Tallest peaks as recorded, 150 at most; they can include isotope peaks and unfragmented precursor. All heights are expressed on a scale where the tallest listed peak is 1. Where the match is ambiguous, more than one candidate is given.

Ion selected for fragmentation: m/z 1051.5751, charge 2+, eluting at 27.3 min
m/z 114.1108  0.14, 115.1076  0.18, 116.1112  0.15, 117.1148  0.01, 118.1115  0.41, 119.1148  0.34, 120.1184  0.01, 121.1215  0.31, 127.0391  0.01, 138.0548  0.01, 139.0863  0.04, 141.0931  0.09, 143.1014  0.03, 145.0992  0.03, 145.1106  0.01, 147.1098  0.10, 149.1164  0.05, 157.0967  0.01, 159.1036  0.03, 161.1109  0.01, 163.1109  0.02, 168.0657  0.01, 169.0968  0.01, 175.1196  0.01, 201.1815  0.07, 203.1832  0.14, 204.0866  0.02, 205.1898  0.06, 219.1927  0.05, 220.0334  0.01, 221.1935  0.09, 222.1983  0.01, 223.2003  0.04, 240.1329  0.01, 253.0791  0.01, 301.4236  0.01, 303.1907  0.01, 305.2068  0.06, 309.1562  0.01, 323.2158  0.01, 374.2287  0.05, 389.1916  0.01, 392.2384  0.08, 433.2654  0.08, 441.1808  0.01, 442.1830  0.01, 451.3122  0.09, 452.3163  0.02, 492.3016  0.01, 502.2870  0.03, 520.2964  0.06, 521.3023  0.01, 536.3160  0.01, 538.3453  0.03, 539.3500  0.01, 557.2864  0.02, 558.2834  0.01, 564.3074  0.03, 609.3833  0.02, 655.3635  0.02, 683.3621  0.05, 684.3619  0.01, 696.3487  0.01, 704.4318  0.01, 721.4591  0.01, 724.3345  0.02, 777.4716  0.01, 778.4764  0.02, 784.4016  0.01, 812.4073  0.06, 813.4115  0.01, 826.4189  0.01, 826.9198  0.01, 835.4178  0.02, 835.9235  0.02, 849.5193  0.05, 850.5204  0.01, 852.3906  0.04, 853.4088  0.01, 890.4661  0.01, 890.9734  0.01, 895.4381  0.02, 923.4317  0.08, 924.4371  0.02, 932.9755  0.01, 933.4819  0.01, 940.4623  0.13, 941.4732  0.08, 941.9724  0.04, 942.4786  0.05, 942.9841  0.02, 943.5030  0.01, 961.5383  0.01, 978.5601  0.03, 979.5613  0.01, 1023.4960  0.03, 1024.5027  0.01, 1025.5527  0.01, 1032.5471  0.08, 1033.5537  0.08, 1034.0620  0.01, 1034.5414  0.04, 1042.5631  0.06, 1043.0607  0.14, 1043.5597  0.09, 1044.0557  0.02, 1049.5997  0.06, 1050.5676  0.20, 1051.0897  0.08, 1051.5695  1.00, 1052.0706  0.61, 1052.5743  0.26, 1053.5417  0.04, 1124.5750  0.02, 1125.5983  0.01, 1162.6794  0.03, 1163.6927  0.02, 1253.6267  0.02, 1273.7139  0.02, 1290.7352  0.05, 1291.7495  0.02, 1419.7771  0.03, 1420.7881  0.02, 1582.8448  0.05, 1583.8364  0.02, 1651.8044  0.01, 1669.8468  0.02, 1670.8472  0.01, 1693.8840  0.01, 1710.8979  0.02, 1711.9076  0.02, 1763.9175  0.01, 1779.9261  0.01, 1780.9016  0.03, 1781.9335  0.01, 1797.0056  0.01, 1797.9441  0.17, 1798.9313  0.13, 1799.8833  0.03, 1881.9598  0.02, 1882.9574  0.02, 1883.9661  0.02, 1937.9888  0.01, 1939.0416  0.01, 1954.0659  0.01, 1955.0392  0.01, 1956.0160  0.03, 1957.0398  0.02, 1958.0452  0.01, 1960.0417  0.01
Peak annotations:
451.3122 → y1+
721.4591 → y3+
849.5193 → y4+
978.5601 → y5+
1049.5997 → y6+
1162.6794 → y7+
1290.7352 → y8+
1419.7771 → y9+
1582.8448 → y10+
1710.8979 → y11+
392.2384 → b1+
520.2964 → b2+
683.3621 → b3+
812.4073 → b4+
940.4623 → b5+
1053.5417 → b6+
1124.5750 → b7+
1253.6267 → b8+
1651.8044 → b11+
826.4189 → b11++
704.4318 → y3-NH3+
961.5383 → y5-NH3+
1273.7139 → y8-NH3+
1693.8840 → y11-NH3+
502.2870 → b2-H2O+
923.4317 → b5-NH3+
492.3016 → a2+
655.3635 → a3+
1025.5527 → a6+
1042.5631 → precursor-H2O++
1043.0607 → precursor-NH3++
1051.5695 → precursor++
114.1108 → tag reporter
115.1076 → tag reporter
116.1112 → tag reporter
117.1148 → tag reporter
118.1115 → tag reporter
119.1148 → tag reporter
120.1184 → tag reporter
121.1215 → tag reporter
452.3163 → y1+ iso1
521.3023 → b2+ iso1
684.3619 → b3+ iso1
813.4115 → b4+ iso1
826.9198 → b11++ iso1
850.5204 → y4+ iso1
924.4371 → b5-NH3+ iso1
941.4732 → b5+ iso1
942.4786 → b5+ iso2
979.5613 → y5+ iso1
1043.5597 → precursor-NH3++ iso1
1044.0557 → precursor-NH3++ iso2
1052.0706 → precursor++ iso1
1052.5743 → precursor++ iso2
1163.6927 → y7+ iso1
1291.7495 → y8+ iso1
1420.7881 → y9+ iso1
1583.8364 → y10+ iso1
1711.9076 → y11+ iso1
Top hit: [iTRAQ8plex]-SQYEQLAEQNRK[iTRAQ8plex]
Estimated confidence: near certain, 99%
PTMs: an iTRAQ 8-plex tag on the N-terminus and an iTRAQ 8-plex tag on K12 | Calculated monoisotopic mass: 2101.1377 Da | Mass error: -1.0 ppm | Intensity explained: 65% | Backbone bonds with an ion: 10 of 11 | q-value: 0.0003 | Species: Homo sapiens | Precursor neutral mass: 2101.136 Da

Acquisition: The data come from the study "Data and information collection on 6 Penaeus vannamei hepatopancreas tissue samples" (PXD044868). Sample from Penaeus vannamei. Recorded for this sample: material: hepatopancreas; treatment: white spot syndrome virus infection; time: 12 h post infection. Cleaved with trypsin. Instrument used: Q Exactive HF.